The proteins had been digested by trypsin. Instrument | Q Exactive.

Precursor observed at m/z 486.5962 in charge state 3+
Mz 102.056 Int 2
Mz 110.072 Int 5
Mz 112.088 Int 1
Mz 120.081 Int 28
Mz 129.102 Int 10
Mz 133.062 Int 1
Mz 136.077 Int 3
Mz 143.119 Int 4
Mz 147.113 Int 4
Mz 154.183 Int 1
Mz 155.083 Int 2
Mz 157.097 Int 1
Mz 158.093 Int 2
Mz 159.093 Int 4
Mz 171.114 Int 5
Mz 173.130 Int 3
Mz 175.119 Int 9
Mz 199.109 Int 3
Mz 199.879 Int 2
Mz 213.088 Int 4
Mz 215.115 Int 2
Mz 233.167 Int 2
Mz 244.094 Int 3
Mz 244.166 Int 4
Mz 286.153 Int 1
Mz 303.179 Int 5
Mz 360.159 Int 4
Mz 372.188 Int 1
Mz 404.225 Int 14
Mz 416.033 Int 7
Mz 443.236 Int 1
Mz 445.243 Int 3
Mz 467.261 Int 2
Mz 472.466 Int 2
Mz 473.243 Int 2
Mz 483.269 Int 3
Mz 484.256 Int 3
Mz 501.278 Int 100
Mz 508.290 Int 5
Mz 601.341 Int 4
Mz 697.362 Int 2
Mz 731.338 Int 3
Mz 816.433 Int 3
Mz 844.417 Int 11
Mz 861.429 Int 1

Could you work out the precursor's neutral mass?
Neutral mass = 3 × (m/z − 1.00728) = 1456.767 Da.

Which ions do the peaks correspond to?
175.119 y1 +R; 303.179 y3 +AG; 404.225 y4 +T; 501.278 y5 +P; 244.094 b2 +DQ; 372.188 b3 +K; 697.362 b6 +LPD; 844.417 b7 +F; 158.093 y1-NH3; 215.115 y2-NH3; 286.153 y3-NH3; 483.269 y5-H2O; 484.256 y5-NH3; 467.261 b4-H2O; 171.114 int(PT-CO); 199.109 int(PT); 213.088 int(PD); 360.159 int(PDF); 473.243 int(LPDF); 112.088 imm R-NH3; 120.081 imm F

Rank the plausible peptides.
DQKLPDFIPTAGR
Match confidence: high, 99%
Not ruled out: none

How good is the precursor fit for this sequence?
Error -0.5 ppm vs. calculated m/z 486.5964.

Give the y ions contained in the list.
y1, y3, y4 and y5.

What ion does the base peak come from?
Peak m/z 501.278 -> y5: the last 5 residues (PTAGR), charge 1+.

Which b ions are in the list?
b2, b3, b6 and b7.